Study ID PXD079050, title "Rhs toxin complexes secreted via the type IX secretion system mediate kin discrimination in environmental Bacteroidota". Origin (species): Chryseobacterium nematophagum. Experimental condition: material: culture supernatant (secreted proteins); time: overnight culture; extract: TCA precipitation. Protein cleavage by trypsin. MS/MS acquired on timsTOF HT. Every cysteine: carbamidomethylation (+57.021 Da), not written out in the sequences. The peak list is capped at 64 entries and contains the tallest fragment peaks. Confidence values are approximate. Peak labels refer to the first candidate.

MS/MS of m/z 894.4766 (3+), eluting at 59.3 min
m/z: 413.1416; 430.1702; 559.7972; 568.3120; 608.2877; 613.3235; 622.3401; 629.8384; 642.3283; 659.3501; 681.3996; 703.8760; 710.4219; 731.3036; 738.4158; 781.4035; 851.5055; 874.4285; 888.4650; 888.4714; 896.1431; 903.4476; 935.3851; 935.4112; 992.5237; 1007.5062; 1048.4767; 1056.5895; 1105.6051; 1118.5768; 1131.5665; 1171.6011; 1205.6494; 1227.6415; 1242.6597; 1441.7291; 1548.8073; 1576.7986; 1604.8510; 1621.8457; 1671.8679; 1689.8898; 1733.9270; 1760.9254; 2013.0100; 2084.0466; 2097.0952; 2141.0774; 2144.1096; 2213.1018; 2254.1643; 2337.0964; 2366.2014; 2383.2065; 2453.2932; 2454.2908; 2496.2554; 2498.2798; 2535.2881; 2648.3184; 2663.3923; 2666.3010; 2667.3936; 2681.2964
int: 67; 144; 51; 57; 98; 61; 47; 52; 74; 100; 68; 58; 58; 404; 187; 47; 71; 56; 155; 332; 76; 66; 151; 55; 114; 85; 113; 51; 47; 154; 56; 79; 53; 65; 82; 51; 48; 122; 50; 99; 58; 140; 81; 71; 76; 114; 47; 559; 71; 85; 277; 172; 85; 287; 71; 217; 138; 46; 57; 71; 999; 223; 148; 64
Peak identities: y6 (608.2877); y12-NH3++ (613.3235); b11-H2O++ (629.8384); prec-H2O+++ (888.4714); y10 (992.5237); y11 (1105.6051); y22++ (1227.6415); y12 (1242.6597); a13 (1548.8073); b13 (1576.7986); b14-H2O (1671.8679); b14 (1689.8898); b15 (1760.9254); b19-NH3 (2144.1096); y20 (2213.1018); y22 (2454.2908); b23 (2535.2881)
Call: QVIKDYDITTVYHLASLLSGTSEK, 90%
Modified residues: none; Chemical formula: C120H193N29O40; Cleavages seen: 8 of 23; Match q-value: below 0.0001
Looks chimeric with: WNEIGADYIVESTGLFLDKENAAK, charge 3, m/z 895.12; its peaks: b3 (430.1702); y11 (1205.6494); y15 (1621.8457); y18 (2013.0100); y19 (2084.0466); y20 (2141.0774); y21 (2254.1643); y22 (2383.2065)